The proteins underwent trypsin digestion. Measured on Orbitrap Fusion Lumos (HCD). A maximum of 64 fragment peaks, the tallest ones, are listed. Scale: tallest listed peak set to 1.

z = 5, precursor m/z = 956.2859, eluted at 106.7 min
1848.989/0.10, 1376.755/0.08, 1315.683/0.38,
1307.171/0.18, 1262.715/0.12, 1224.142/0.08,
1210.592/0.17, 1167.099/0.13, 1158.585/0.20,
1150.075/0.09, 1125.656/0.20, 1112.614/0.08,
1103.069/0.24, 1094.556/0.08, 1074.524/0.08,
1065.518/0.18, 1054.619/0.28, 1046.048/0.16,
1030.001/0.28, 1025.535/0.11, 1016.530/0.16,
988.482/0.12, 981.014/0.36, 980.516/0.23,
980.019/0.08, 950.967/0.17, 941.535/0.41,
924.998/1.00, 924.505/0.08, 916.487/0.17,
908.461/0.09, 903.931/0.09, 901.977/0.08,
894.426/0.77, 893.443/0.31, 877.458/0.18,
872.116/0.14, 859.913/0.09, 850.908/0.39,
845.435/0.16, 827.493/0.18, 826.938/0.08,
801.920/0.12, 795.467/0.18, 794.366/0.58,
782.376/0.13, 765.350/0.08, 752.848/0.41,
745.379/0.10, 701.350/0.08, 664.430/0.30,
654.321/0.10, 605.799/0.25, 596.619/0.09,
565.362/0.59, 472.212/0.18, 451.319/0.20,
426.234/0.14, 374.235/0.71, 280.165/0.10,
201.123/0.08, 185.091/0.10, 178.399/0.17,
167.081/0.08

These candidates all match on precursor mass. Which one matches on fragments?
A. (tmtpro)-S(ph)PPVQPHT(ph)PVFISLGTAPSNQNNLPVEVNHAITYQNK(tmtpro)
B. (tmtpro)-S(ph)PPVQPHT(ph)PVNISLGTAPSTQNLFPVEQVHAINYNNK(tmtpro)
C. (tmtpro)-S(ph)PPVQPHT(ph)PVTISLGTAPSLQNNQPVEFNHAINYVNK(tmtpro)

C; (tmtpro)-S(ph)PPVQPHT(ph)PVTISLGTAPSLQNNQPVEFNHAINYVNK(tmtpro). The number of matched b and y ions is 5 for A, 6 for B and 23 for C.

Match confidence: near certain
Peak assignments:
ion	m/z
int(PS-H2O)	167.081
int(PS)	185.091
int(VT)	201.123
int(PSLQ)	426.234
y1	451.319
b1	472.212
y2	565.362
b8-H3PO4++	605.799
b9-H3PO4++	654.321
y3	664.430
b10++	752.848
b11-H2O++	794.366
b5-H3PO4	795.467
y11++	826.938
y4	827.493
b12-H2O++	850.908
b12++	859.913
y20+++	877.458
b5	893.443
b13-H2O++	894.426
y13-NH3++	916.487
y5-NH3	924.505
y13++	924.998
y5	941.535
b14-H2O++	950.967
y14-H2O++	980.019
y14-NH3++	980.516
y14-NH3++ iso1	981.014
b15++	988.482
b17-H3PO4++	1025.535
b16-H2O++	1030.001
y15++	1046.048
y6	1054.619
b17-H2O++	1065.518
b17++	1074.524
y16-NH3++	1094.556
y16++	1103.069
y7	1125.656
y17-NH3++	1158.585
y17++	1167.099
b8-H3PO4	1210.592
y8	1262.715
y20-NH3++	1307.171
y20++	1315.683
y9	1376.755
y13	1848.989